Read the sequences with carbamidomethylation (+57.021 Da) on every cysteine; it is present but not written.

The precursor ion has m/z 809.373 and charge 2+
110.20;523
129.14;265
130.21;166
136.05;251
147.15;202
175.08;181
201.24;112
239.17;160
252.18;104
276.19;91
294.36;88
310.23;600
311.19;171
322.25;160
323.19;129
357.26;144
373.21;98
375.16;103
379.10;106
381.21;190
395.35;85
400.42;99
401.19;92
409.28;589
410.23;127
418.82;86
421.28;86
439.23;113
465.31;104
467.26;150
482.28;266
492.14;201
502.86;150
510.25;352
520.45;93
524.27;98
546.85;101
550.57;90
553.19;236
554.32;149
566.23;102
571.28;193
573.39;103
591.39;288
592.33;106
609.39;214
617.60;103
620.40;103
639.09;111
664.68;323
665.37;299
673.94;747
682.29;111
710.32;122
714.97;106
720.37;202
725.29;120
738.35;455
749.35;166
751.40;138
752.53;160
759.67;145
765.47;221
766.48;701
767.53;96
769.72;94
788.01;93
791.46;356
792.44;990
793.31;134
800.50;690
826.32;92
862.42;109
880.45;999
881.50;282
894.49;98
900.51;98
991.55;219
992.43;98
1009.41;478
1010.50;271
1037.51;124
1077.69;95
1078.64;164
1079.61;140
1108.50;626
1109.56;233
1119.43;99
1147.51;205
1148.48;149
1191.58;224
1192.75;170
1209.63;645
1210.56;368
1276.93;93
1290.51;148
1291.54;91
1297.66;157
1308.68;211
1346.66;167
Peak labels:
147.15 → y1 +K
310.23 → y2 +Y
482.28 → y4 +GD
553.19 → y5 +A
682.29 → y6 +E
880.45 → y8 +PT
1009.41 → y9 +E
1108.50 → y10 +V
1209.63 → y11 +T
1346.66 → y12 +H
673.94 → y12++
409.28 → b4
510.25 → b5 +T
609.39 → b6 +V
738.35 → b7 +E
1308.68 → b13
129.14 → y1-H2O
862.42 → y8-H2O
1191.58 → y11-H2O
591.39 → b6-H2O
720.37 → b7-H2O
1290.51 → b13-H2O
381.21 → a4
800.50 → precursor-H2O++
110.20 → imm H
136.05 → imm Y
410.23 → b4 M+1
592.33 → b6-H2O M+1
881.50 → y8 M+1
1010.50 → y9 M+1
1109.56 → y10 M+1
1192.75 → y11-H2O M+1
1210.56 → y11 M+1
1291.54 → b13-H2O M+1
Peptide: DGVHTVEPTEAGDYK (99%)
Mods: none
Backbone bonds with an ion: 10 of 14
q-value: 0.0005
Protein match: Transmembrane emp24 domain-containing protein 1 (TMED1, Q13445)
Position in protein: 90-104

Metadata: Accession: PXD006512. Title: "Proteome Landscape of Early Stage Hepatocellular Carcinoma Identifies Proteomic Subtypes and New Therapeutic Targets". organism=Homo sapiens. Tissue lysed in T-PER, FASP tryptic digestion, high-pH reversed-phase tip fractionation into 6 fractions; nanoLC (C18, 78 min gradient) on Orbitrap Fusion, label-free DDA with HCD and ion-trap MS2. Digestion protease: trypsin. The peptide ions were fragmented by HCD; the mass spectrometer was Orbitrap Fusion. The fragment scans are low resolution (about ±0.5 m/z).